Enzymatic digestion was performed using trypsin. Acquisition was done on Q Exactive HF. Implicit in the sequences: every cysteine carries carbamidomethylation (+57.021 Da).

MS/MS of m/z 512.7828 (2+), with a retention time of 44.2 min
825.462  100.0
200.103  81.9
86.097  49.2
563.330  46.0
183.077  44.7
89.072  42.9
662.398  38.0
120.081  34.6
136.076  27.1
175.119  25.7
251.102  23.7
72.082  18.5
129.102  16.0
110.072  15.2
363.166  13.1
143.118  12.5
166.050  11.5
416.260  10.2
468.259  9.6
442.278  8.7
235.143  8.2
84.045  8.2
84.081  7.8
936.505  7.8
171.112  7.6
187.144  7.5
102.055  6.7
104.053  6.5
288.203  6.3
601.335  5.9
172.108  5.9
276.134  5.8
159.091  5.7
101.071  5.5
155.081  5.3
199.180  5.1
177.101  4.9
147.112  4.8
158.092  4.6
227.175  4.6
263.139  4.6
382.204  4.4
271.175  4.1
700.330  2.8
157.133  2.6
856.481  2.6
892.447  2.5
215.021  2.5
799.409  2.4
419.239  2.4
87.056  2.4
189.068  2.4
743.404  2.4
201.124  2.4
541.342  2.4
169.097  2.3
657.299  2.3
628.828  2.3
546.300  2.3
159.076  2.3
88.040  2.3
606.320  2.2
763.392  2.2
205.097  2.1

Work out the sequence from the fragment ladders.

For precursor m/z 512.7828 and charge 2+: neutral mass 1023.551 Da.

y series, read from the C-terminus, beginning at water plus a proton (19.018):
y1 175.119: +156.101 = R
y2 288.203: +113.084 = L/I
y3 416.260: +128.057 = Q
y4 563.330: +147.070 = F
y5 662.398: +99.068 = V
y6 825.462: +163.064 = Y
Last y ion to whole peptide (MH+): 199.10 = perhaps A + Q (order unknown)

b series, read from the N-terminus, starting from a proton (1.007):
b2 200.103: +199.096 = perhaps A + Q (order unknown)
b3 363.166: +163.063 = Y

Together the steps give [gap 199.096]YVFQLR, with each open stretch written as its mass. Read L as L or I.

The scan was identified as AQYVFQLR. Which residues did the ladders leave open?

The gap of 199.096 is AQ, calculated 199.096.
Peptide mass: 1023.550 Da (calculated).

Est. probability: 0.99
Fragment matches:
72.082 → immonium V
84.045 → immonium Q-NH3
86.097 → immonium L/I
101.071 → immonium Q
120.081 → immonium F
136.076 → immonium Y
158.092 → y1-NH3
172.108 → a2
175.119 → y1
183.077 → b2-NH3
200.103 → b2
235.143 → internal-YV-CO
263.139 → internal-YV
271.175 → y2-NH3
276.134 → internal-FQ
288.203 → y2
363.166 → b3
416.260 → y3
546.300 → y4-NH3
563.330 → y4
662.398 → y5
825.462 → y6